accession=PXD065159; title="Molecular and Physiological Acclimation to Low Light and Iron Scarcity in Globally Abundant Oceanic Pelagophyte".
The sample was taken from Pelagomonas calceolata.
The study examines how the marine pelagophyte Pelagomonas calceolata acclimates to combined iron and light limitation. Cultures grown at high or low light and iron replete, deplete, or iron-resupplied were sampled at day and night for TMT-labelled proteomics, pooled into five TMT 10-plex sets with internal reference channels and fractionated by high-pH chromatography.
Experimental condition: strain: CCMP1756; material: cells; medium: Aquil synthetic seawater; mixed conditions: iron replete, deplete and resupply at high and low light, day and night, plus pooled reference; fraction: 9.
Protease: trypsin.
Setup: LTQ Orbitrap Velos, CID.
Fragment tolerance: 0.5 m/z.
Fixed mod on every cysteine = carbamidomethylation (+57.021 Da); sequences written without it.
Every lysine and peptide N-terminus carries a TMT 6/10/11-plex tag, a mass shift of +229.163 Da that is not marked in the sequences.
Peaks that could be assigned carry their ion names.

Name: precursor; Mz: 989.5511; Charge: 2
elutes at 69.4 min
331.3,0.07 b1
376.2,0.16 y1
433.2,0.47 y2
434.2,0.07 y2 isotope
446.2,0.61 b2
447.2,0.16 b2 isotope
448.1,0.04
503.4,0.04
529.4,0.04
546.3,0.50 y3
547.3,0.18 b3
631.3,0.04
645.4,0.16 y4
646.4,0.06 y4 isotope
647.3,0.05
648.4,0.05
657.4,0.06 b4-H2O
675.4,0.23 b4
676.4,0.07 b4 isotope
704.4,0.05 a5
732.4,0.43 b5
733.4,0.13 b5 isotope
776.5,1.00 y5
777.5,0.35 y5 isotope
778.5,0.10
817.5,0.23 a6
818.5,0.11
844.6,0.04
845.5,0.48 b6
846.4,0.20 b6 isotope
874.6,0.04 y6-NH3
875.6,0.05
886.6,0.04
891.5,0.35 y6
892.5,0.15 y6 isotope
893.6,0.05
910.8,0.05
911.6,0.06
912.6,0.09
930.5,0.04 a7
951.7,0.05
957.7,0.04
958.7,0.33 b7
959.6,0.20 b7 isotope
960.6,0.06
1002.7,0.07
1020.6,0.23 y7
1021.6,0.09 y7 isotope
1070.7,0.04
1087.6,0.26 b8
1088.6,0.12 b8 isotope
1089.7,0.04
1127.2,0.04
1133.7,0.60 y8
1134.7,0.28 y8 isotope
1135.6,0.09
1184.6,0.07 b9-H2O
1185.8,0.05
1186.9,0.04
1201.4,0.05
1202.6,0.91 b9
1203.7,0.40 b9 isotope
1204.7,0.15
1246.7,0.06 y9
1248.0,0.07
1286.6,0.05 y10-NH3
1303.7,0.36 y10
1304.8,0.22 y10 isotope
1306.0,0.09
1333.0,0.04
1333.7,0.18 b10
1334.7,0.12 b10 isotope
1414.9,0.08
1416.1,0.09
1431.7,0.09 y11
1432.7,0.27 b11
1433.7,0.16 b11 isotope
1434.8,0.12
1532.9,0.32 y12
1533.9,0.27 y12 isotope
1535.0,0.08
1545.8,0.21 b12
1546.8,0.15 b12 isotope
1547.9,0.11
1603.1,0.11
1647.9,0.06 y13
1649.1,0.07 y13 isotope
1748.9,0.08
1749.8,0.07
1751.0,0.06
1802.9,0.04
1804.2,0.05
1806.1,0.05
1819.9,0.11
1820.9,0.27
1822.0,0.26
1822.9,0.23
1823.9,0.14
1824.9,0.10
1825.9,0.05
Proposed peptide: TDTQGILEDMVLGK - 99%
Mods: only the fixed ones
Chemical formula: C80[13C]8H150N18[15N]2O28S
Calculated monoisotopic mass: 1977.0858 Da
Error: +0.9 ppm
Share of listed intensity explained: 76%
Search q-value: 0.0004
Protein match: Malate dehydrogenase (PECAL_4P06640, A0A8J2WZ72)
Measured neutral mass: 1977.088 Da